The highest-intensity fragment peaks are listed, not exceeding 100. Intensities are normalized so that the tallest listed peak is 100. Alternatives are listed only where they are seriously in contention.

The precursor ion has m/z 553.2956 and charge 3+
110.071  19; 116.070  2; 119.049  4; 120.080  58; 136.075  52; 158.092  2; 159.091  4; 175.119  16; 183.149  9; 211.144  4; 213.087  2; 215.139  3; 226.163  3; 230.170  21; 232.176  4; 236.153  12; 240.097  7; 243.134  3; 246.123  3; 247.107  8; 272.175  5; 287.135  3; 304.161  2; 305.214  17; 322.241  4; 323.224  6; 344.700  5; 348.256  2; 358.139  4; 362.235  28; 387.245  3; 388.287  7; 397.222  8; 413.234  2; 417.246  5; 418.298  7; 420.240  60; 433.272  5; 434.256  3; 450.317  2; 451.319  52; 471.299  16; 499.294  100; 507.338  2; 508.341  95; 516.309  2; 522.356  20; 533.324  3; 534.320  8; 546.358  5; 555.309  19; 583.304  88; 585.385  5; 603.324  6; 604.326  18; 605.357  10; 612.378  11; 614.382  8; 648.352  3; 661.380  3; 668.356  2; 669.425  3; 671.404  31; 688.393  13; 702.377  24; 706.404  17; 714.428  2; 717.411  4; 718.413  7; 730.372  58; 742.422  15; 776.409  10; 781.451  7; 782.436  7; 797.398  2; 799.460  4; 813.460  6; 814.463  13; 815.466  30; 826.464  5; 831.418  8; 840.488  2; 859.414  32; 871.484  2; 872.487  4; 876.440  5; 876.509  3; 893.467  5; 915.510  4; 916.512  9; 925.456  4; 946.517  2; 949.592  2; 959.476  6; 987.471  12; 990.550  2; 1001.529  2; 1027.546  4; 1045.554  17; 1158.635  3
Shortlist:
* (+304.21)-DYFEQYGK(+304.21), 0.99
Modifications: a TMTpro tag on the N-terminus and a TMTpro tag on K8
Molecular formula: C65[13C]14H114N12[15N]4O22
Backbone bonds with an ion: 7 of 7
Assigned peaks: [(120.080, "imm(F)"), (136.075, "imm(Y)"), (226.163, "y1^2+"), (305.214, "whole tag"), (420.240, "b1"), (451.319, "y1"), (508.341, "y2"), (555.309, "a2"), (583.304, "b2"), (671.404, "y3"), (702.377, "a3"), (730.372, "b3"), (781.451, "y4-18"), (782.436, "y4-17"), (799.460, "y4"), (831.418, "a4"), (859.414, "b4"), (959.476, "a5"), (987.471, "b5")]
Probably mixed in: (+304.21)-GHLETPIWIER, charge 3, m/z 552.31; its peaks: y1 175.119, y2 304.161, y3 417.246, b2 499.294, y4 603.324, b3 612.378, y6 813.460

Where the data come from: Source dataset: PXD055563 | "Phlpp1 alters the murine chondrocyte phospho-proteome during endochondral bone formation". The biological material was derived from Mus musculus. Conditions of this sample: material: chondrocytes; extract: total protein (unenriched); fraction: 02. Digested with trypsin. The peptides were measured on Orbitrap Fusion Lumos.